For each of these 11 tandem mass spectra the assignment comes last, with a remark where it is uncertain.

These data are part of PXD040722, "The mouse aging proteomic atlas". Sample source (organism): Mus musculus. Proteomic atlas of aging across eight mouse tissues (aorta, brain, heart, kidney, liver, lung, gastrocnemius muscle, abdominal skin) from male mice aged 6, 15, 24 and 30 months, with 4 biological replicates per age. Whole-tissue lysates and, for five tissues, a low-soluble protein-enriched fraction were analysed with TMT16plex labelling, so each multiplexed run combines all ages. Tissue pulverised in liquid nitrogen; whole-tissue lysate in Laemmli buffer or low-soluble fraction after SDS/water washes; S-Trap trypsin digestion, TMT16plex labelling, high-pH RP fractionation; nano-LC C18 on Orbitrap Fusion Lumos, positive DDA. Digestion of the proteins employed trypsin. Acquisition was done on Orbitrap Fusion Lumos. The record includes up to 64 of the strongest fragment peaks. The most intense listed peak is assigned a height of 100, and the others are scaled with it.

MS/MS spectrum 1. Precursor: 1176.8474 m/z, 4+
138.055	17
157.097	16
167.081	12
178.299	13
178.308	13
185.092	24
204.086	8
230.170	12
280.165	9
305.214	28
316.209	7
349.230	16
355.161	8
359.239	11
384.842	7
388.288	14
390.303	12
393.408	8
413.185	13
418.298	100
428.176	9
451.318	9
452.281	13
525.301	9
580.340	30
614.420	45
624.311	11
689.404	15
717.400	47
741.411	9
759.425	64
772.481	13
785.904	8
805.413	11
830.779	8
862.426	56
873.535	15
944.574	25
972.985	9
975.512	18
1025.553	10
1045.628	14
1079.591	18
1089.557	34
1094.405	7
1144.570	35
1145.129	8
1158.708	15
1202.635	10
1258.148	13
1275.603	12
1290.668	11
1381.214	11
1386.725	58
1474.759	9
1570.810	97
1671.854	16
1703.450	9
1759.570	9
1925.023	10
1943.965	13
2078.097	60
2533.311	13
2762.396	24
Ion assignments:
mz,ion
1570.810,y15
2078.097,b12
1386.725,y13
862.426,y8
717.400,b3
1144.570,b7
1089.557,y10
580.340,b2
305.214,cleaved tag
185.092,int. PS
975.512,y9
1671.854,y16
157.097,int. PS-CO
689.404,a3
413.185,int. PSPM
452.281,b1
1258.148,b17-H2O++
2533.311,b17
1275.603,b8
167.081,int. PS-H2O
1381.214,b19++
359.239,y3
805.413,y7
1202.635,y11
428.176,int. PNTD
525.301,int. PSLNL
785.904,y15++
Match: (tmtpro)-FQHPNTDMLQEK(tmtpro)PSSPSPMPSSTPSPSLNLGSTEEAIR isolated at M+1 (prob. 90%)
Explained intensity: 53%; Bonds covered: 17 of 37; Protein's organism: Mus musculus

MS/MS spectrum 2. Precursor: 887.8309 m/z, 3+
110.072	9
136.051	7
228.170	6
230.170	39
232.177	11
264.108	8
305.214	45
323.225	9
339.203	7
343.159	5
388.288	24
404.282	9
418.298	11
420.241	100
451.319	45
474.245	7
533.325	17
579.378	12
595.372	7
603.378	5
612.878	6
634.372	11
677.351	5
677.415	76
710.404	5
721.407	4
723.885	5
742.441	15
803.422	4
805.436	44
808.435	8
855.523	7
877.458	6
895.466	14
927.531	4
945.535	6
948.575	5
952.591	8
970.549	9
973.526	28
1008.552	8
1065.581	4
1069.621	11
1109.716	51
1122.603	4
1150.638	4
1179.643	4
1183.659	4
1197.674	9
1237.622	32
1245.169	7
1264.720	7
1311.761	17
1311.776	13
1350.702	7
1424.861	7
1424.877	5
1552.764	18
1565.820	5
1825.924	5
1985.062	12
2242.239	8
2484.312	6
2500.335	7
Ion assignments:
mz,ion
420.241,b1
677.415,y3
1109.716,y4
305.214,cleaved tag
451.319,y1
1237.622,b9
1552.764,b12
533.325,b2
895.466,b6
1311.776,y6
1985.062,b13
634.372,b3
808.435,b5
2242.239,y15
1008.552,b7
1350.702,b10
1424.861,y7
612.878,y5++
877.458,b6-H2O
343.159,int. LND
721.407,b4
927.531,y11++
1122.603,b8
Match: (tmtpro)-N(deam)LTSSSLNDISDK(tmtpro)PEK(tmtpro) (prob. 99%)
Precursor error: +0.7 ppm; Explained intensity: 55%; Bonds covered: 14 of 15; Protein's organism: Mus musculus

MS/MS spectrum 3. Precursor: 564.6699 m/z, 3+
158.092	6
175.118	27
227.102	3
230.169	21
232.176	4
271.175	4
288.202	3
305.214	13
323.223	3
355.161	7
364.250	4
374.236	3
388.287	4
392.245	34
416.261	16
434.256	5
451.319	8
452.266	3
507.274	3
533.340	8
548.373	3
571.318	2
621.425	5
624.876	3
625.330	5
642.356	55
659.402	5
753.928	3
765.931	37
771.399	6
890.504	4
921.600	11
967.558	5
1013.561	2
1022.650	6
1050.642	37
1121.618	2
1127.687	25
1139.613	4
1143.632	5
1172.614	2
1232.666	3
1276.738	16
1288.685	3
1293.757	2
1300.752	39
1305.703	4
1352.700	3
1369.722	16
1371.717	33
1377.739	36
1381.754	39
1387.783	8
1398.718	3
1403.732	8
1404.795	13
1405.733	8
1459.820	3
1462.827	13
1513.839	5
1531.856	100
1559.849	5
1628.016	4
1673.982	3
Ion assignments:
mz,ion
642.356,y5
1300.752,y8
1050.642,b4
392.245,b1
175.118,y1
416.261,y3
1276.738,b6
305.214,cleaved tag
1404.795,b7
921.600,b3
355.161,int. PEQ
158.092,y1-NH3
771.399,y6
1022.650,a4
625.330,y5-NH3
434.256,y8+++
659.402,int. PK(tmtpro)E
364.250,a1
271.175,y2-NH3
288.202,y2
1013.561,int. PK(tmtpro)EPEQ
Match: (tmtpro)-SPK(tmtpro)EPEQLR (prob. 99%)
Precursor error: +0.9 ppm; Explained intensity: 41%; Bonds covered: 6 of 8; Protein's organism: Mus musculus

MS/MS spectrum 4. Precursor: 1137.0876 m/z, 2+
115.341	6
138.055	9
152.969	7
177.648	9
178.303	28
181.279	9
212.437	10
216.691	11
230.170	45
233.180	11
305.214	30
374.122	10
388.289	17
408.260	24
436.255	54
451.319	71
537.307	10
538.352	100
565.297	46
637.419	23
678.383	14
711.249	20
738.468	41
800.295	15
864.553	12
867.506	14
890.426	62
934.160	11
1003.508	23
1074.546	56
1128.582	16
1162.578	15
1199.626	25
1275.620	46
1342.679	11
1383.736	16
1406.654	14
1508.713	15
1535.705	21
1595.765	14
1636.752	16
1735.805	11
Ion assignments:
mz,ion
538.352,y2
451.319,y1
890.426,b5
1074.546,b7
436.255,b1
565.297,b2
1275.620,b9
738.468,y4
305.214,cleaved tag
1199.626,y8
408.260,a1
637.419,y3
1003.508,b6
1535.705,b11
1636.752,b12
1383.736,y10
1128.582,prec-NH3++
867.506,y5
1406.654,b10
678.383,b3
1735.805,b13
537.307,a2
Match: (tmtpro)-MEID(-h2o)DLASNMETVSK(tmtpro) (prob. 45%) / (tmtpro)-MEIDD(-h2o)LASNMETVSK(tmtpro) (prob. 45%)
The site of the modification is ambiguous.
Protein's organism: Mus musculus

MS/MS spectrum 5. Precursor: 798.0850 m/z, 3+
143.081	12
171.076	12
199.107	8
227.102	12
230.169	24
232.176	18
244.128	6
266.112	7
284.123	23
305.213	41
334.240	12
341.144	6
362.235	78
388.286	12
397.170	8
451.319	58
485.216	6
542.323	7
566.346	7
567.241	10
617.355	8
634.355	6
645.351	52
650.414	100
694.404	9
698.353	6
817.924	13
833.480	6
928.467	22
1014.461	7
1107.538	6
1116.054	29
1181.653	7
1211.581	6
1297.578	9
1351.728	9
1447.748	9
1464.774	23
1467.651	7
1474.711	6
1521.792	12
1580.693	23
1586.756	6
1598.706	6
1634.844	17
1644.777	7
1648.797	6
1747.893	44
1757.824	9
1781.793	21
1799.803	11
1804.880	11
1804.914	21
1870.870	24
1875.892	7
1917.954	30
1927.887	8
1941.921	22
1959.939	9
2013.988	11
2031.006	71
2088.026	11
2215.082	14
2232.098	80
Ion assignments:
mz,ion
362.235,b1
2031.006,y16
451.319,y1
645.351,b4
1747.893,y13
305.213,cleaved tag
1917.954,y15
1464.774,y10
284.123,int. P(ox)P(ox)G
1941.921,b16
928.467,b7
1804.914,y14
1634.844,y12
817.924,y12++
334.240,a1
143.081,int. P(ox)G-CO
227.102,int. P(ox)P(ox)
1521.792,y11
171.076,int. P(ox)G
2013.988,y16-NH3
567.241,int. P(ox)P(ox)GP(ox)P(ox)G
694.404,y3
1351.728,y9
1447.748,y10-NH3
617.355,a4
199.107,int. P(ox)P(ox)-CO
397.170,int. P(ox)P(ox)GP(ox)
566.346,y2
1181.653,y7
1211.581,b10
833.480,y4-NH3
341.144,int. GP(ox)P(ox)G
Match: (tmtpro)-GP(ox)P(ox)GP(ox)P(ox)GP(ox)P(ox)GPSFRQDK(tmtpro) (prob. 75%)

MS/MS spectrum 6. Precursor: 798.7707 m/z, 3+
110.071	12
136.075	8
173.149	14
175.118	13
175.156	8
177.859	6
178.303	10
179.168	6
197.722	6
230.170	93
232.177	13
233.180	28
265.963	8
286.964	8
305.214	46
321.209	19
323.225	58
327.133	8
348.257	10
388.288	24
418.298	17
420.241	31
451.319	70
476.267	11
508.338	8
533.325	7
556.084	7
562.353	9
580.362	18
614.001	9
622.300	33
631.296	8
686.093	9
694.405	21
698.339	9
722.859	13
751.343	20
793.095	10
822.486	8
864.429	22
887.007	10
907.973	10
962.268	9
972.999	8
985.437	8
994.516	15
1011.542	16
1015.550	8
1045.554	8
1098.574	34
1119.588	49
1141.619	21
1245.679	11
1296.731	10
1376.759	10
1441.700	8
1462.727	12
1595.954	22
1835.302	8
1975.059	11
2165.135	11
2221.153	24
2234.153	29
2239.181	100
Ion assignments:
mz,ion
451.319,y1
305.214,cleaved tag
1098.574,y6
622.300,b3
420.241,b1
864.429,b5
694.405,y3
751.343,b4
580.362,y2
1011.542,y5
994.516,y5-NH3
1975.059,y11
1296.731,b6
793.095,prec-NH3+++
887.007,y9++
907.973,b10++
562.353,y2-H2O
822.486,y8++
Match: (tmtpro)-DSDELK(tmtpro)SW(diox)VNEK(tmtpro) (prob. 90%)
Precursor error: +0.3 ppm; Explained intensity: 33%; Bonds covered: 9 of 11; Protein's organism: Mus musculus

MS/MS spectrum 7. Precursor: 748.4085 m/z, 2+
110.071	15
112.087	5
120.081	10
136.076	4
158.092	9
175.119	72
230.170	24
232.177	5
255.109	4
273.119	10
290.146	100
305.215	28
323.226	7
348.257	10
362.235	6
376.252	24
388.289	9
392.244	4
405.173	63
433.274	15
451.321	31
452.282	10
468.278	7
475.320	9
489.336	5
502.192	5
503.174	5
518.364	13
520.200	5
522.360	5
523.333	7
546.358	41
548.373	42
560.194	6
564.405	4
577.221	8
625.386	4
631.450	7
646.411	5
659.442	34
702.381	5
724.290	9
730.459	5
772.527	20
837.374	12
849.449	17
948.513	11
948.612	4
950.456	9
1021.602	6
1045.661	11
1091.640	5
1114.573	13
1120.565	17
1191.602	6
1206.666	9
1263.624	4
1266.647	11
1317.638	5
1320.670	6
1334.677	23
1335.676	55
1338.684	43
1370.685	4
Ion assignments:
mz,ion
290.146,y2
175.119,y1
405.173,y3
546.358,b3
659.442,b4
305.215,cleaved tag
376.252,b1
772.527,b5
1120.565,y10
433.274,b2
518.364,a3
837.374,y7
120.081,Imm-F
348.257,a1
273.119,y2-NH3
1206.666,b9
158.092,y1-NH3
724.290,y6
950.456,y8
577.221,y5
631.450,a4
560.194,y5-NH3
1091.640,b8
520.200,y4
502.192,y4-H2O
112.087,Imm-R-NH3
503.174,y4-NH3
Match: (tmtpro)-AGLILFGN(deam)DDR (prob. 99%)
Precursor error: +1.4 ppm; Explained intensity: 56%; Bonds covered: 10 of 10; Protein's organism: Mus musculus

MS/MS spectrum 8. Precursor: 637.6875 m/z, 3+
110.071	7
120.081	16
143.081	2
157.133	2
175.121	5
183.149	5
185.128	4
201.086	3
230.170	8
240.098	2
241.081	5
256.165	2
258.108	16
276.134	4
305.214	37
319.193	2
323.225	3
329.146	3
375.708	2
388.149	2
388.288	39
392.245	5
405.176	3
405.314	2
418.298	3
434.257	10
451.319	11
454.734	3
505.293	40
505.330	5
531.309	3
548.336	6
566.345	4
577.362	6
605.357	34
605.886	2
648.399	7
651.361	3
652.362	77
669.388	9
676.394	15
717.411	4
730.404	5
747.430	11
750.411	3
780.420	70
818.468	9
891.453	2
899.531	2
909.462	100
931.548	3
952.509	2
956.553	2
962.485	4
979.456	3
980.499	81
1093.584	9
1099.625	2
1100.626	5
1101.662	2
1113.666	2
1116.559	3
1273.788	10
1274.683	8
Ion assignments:
mz,ion
909.462,b5
980.499,b6
652.362,b3
780.420,b4
505.293,b2
305.214,cleaved tag
605.357,y3
120.081,Imm-F
258.108,int. QE
676.394,y4
747.430,y5
451.319,y1
434.257,b1
818.468,y6
1093.584,b7
548.336,y2
730.404,y5-NH3
962.485,b6-H2O
185.128,int. AL
276.134,int. FQ
531.309,y2-NH3
405.176,int. FQE
931.548,y7
329.146,int. QEA
201.086,int. EA
952.509,a6
143.081,int. AA
157.133,int. AL-CO
256.165,int. ALA
891.453,b5-H2O
240.098,int. QE-H2O
Match: (tmtpro)-EAFQEALAAAGD(-h2o)K(tmtpro) (prob. 90%)
Precursor error: +0.6 ppm; Explained intensity: 77%; Bonds covered: 12 of 12; Protein's organism: Mus musculus

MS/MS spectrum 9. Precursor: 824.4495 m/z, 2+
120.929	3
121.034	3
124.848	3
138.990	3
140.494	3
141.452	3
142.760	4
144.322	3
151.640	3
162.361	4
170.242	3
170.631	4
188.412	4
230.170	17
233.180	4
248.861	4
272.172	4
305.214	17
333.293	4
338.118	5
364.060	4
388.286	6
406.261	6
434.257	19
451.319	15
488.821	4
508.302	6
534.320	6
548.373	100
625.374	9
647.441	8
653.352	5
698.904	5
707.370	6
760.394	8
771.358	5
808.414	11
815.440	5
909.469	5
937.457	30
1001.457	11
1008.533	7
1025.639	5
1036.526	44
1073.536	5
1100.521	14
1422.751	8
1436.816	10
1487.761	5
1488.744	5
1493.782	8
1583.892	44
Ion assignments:
mz,ion
548.373,y2
1036.526,b6-CH4SO
937.457,b5-CH4SO
434.257,b1
305.214,cleaved tag
451.319,y1
1100.521,b6
1001.457,b5
808.414,b4-CH4SO
647.441,y3
406.261,a1
707.370,b3-CH4SO
815.440,prec-H2O++
Match: (tmtpro)-EM(ox)W(kyn)TEVPK(tmtpro) (prob. 90%)
Precursor error: +0.6 ppm; Explained intensity: 54%; Bonds covered: 4 of 7; Protein's organism: Mus musculus

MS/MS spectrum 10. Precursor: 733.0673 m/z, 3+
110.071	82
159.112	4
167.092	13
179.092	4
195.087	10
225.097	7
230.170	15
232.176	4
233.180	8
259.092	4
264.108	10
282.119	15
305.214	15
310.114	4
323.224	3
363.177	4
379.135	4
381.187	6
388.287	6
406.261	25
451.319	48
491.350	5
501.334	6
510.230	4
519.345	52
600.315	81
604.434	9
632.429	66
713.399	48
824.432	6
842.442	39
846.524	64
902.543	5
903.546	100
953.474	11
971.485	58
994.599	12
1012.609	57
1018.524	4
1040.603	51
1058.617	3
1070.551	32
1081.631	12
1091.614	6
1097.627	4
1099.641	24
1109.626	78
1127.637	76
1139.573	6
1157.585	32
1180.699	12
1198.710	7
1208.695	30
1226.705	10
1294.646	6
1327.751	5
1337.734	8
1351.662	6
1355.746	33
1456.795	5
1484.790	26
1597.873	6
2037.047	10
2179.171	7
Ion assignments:
mz,ion
903.546,b6
110.071,Imm-H
600.315,y2
1109.626,b8-H2O
1127.637,b8
632.429,b3
846.524,b5
971.485,y5
1012.609,a7
519.345,b2
1040.603,b7
451.319,y1
713.399,y3
842.442,y4
1355.746,b10
1070.551,y6
1157.585,y7
1208.695,b9-H2O
1484.790,b11
406.261,b1
1099.641,a8
305.214,cleaved tag
282.119,int. GHS
167.092,int. GH-CO
953.474,y5-H2O
1226.705,b9
264.108,int. GHS-H2O
195.087,int. GH
604.434,a3
1337.734,b10-H2O
225.097,int. HS
1198.710,a9
1597.873,b12
824.432,y4-H2O
1351.662,y9
501.334,b2-H2O
1294.646,y8
381.187,int. GHSV
1139.573,y7-H2O
491.350,a2
1327.751,a10
1456.795,a11
310.114,int. DGH
259.092,int. EE
Match: [+304.2071]-TIIVDGHSVEELC[+45.9877]K[+304.2071] (prob. 90%)
Protein's organism: Mus musculus

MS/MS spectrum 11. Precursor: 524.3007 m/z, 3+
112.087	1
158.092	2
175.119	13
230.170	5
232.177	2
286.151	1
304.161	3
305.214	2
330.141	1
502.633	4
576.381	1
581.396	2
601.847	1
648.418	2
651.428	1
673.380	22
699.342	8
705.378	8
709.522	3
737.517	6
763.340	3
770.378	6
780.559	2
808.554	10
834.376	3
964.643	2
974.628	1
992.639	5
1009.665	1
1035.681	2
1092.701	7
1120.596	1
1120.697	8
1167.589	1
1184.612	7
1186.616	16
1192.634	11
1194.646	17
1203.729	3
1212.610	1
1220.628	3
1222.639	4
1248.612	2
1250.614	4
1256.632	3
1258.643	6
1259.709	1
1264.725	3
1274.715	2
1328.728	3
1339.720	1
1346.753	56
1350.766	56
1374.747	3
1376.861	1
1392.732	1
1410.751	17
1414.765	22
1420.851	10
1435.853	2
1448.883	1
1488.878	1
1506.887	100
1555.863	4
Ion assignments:
mz,ion
175.119,y1
808.554,b2
1120.697,b5
699.342,y6-CH4SO
1092.701,a5
770.378,y7-CH4SO
737.517,b1
992.639,b4
763.340,y6
709.522,a1
1203.729,b6-CH4SO
304.161,y2
834.376,y7
964.643,a4
780.559,a2
158.092,y1-NH3
305.214,cleaved tag
974.628,b4-H2O
112.087,Imm-R-NH3
286.151,y2-H2O
Match: (tmtpro)-K(tmtpro)APSQM(ox)ER (prob. 90%)
Precursor error: +0.5 ppm; Explained intensity: 18%; Bonds covered: 6 of 7; Protein's organism: Mus musculus